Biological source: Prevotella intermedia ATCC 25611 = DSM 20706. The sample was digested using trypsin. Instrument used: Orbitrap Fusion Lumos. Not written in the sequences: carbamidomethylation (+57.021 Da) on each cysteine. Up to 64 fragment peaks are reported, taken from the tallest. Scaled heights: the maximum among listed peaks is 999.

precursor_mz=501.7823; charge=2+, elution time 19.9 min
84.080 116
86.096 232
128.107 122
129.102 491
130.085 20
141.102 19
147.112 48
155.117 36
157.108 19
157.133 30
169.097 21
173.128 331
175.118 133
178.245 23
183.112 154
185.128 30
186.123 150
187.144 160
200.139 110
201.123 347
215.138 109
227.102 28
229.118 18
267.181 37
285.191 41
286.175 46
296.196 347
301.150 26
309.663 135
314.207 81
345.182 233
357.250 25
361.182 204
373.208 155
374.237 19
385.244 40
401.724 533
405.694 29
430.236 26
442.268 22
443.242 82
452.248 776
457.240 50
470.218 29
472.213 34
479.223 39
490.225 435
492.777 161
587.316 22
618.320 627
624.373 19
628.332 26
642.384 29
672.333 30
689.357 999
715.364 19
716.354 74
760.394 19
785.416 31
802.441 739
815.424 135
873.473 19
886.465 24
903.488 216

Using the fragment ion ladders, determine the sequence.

Given a precursor m/z of 501.7823 and a charge of 2+, the neutral mass equals 1001.550 Da.

y series | from C-terminus | start H2O + H+ (19.018):
y1 175.118: +156.100 = R
y ion 361.182: +186.064 = maybe W, or A + D, or E + G; order not shown
y ion 490.225: +129.043 = E
y ion 618.320: +128.095 = K
y ion 689.357: +71.037 = A
y ion 802.441: +113.084 = L/I
y ion 903.488: +101.047 = T
Whole peptide (MH+) minus the last y ion: 99.07 = V

Start at 1.007 (a proton) and follow the b series from the N-terminus:
b2 201.123: +200.116 = maybe L/I + S, or T + V; order not shown
b3 314.207: +113.084 = L/I
b4 385.244: +71.037 = A
b6 642.384: +257.140 = maybe E + K, or R + T; order not shown
Remainder from the last b ion to MH+ minus water: 342.16 = maybe R + W; order not shown

The steps fix VTLAKE<186.064>R, where a mass stands for residues that they leave open. L is written for L/I.

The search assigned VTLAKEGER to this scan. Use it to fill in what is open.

The gap of 186.064 is GE, calculated 186.064.
Whole peptide: calculated 1001.551 Da, measured 1001.550.

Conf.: confident, 99%
Fragment annotation:
689.357  y6
452.248  y8²⁺
802.441  y7
618.320  y5
401.724  y7²⁺
490.225  y4
201.123  b2
296.196  b3-H2O
173.128  a2
345.182  y6²⁺
86.096  immonium L/I
903.488  y8
361.182  y3
492.777  parent-H2O²⁺
187.144  TL-CO internal
183.112  b2-H2O
309.663  y5²⁺
175.118  y1
84.080  immonium K-NH3
200.139  AK internal
215.138  TL internal
443.242  y8-H2O²⁺
314.207  b3
286.175  TLA internal
385.244  b4
472.213  y4-H2O
785.416  y7-NH3
185.128  LA internal
157.133  LA-CO internal
672.333  y6-NH3
642.384  b6
301.150  y5-NH3²⁺
357.250  a4
886.465  y8-NH3
442.268  LAKE internal
157.108  y1-H2O
624.373  b6-H2O